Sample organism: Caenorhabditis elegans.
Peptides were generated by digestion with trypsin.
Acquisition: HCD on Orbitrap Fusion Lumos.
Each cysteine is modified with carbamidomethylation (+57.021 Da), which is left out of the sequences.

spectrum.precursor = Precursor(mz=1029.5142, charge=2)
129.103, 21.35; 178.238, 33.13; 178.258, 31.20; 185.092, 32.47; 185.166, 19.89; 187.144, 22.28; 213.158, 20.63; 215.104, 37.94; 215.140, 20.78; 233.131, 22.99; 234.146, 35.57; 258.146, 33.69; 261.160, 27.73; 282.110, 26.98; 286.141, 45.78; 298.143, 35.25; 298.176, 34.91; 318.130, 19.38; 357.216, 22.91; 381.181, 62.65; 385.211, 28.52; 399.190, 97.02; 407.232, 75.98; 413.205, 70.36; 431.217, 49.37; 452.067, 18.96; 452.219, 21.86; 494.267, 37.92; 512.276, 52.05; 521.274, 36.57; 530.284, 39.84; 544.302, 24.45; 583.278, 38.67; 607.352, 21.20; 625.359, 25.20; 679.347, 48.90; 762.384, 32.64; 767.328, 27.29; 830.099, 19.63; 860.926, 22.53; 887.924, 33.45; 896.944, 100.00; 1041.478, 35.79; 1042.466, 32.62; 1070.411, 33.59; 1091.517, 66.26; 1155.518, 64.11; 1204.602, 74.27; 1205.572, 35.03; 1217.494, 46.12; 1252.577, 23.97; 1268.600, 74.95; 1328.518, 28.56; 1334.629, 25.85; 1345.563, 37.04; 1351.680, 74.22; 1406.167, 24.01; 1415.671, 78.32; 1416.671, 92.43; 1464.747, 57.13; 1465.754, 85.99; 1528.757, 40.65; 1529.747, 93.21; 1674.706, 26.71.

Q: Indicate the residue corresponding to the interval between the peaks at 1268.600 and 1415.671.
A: Gap of 147.071 observed, consistent with residue mass 147.068 for phenylalanine (F).

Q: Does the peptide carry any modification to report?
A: Yes. To report: oxidation on M12.

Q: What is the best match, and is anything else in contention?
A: VDTTILFLNTNM(ox)GTNPYK [99%]

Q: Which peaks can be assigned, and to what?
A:
b4-H2O	399.190
y12 isotope	1416.671
y12	1415.671
y3	407.232
y11	1268.600
y11-CH4SO	1204.602
y12-CH4SO	1351.680
y10-CH4SO	1091.517
y10	1155.518
b5-H2O	512.276
DTTI internal	431.217
y6	679.347
y13	1528.757
b5	530.284
b2	215.104
y4	521.274
y9	1041.478
b3-H2O	298.143
y7-CH4SO	762.384
b6-H2O	625.359
y1-H2O	129.103
DTT internal	318.130

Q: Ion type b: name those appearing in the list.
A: b2 and b5.